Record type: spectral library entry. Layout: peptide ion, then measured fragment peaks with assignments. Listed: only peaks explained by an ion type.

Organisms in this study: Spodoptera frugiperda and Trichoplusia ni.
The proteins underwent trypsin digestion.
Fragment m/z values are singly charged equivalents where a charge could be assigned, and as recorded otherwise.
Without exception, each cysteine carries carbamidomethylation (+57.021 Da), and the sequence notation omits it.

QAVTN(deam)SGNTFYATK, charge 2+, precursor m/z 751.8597
136.076;50 immonium Y
147.113;72 y1
172.108;274 a2
182.093;186 b2-H2O
183.077;70 b2-NH3
200.103;371 b2
201.124;58 int. VT
248.161;154 y2
281.161;139 b3-H2O
282.144;171 b3-NH3
299.172;348 b3
319.198;163 y3
383.193;132 b4-NH3
482.262;252 y4
497.235;123 b5-H2O
629.331;146 y5
730.379;128 y6
844.425;56 y7
901.441;331 y8
988.476;471 y9
1003.455;50 b10-H2O
1085.486;120 y10-H2O
1103.502;742 y10
1166.509;58 b11-H2O
1186.533;149 y11-H2O
1204.550;1000 y11
1303.620;266 y12
1374.660;56 y13
Certainty: secure, 99%